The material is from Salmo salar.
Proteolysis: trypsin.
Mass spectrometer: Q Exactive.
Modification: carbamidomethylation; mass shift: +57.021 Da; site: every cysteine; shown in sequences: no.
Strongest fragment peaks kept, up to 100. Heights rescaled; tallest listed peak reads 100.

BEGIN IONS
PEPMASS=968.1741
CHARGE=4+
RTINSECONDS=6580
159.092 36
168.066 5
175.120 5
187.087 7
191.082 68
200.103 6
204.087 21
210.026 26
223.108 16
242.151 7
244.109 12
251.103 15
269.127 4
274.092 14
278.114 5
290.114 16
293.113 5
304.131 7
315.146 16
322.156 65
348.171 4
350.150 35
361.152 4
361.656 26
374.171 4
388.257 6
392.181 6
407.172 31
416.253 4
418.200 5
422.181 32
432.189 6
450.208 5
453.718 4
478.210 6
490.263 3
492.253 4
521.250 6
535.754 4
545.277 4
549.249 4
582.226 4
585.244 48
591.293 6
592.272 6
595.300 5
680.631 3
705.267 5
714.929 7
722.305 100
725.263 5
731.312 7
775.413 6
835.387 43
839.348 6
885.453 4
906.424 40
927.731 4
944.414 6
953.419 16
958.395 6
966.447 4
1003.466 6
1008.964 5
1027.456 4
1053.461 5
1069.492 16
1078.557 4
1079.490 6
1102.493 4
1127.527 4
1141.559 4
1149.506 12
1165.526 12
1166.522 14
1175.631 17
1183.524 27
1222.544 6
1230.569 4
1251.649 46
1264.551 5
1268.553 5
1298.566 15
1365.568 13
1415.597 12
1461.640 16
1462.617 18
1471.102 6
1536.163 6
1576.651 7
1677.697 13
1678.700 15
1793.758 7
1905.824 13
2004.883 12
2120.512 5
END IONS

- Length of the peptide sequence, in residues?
  32 residues.

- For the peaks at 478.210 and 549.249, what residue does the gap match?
  For a gap of 71.039, the match is alanine (A), with residue mass 71.037.

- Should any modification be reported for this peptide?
  Negative.

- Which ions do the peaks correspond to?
  175.12 -> y_1 +R; 422.18 -> y_3 +SC; 585.24 -> y_4 +Y; 722.31 -> y_5 +H; 361.66 -> y_5^2; 835.39 -> y_6 +I; 418.20 -> y_6^2; 906.42 -> y_7 +A; 453.72 -> y_7^2; 1069.49 -> y_8 +Y; 1183.52 -> y_9 +N; 592.27 -> y_9^2; 1298.57 -> y_10 +D; 1461.64 -> y_11 +Y; 731.31 -> y_11^2; 1576.65 -> y_12 +D; 1677.70 -> y_13 +T; 839.35 -> y_13^2; 1905.82 -> y_15 +ID; 953.42 -> y_15^2; 2004.88 -> y_16 +V; 1415.60 -> y_23^2; 1536.16 -> y_25^2 +LQ; 350.15 -> b_2 +YW; 407.17 -> b_3 +G; 478.21 -> b_4 +A; 549.25 -> b_5 +A; 705.27 -> y_5-NH3; 1165.53 -> y_9-H2O; 1166.52 -> y_9-NH3; 944.41 -> y_15-H2O^2; 1471.10 -> y_24-NH3^2; 322.16 -> a_2; 521.25 -> a_5; 200.10 -> GAA internal; 223.11 -> SY-CO internal; 242.15 -> LQ internal; 244.11 -> WG internal; 251.10 -> SY internal; 278.11 -> NY internal; 315.15 -> WGA internal; 159.09 -> imm W; 1678.70 -> y_13 iso1

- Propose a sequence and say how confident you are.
  YWGAASYLQTGNDDHWVIDTDYDNYAIHYSCR 0.99

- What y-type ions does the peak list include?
  y1, y3, y4, y5, y6, y7, y8, y9, y10, y11, y12, y13, y15, y16, y23 and y25.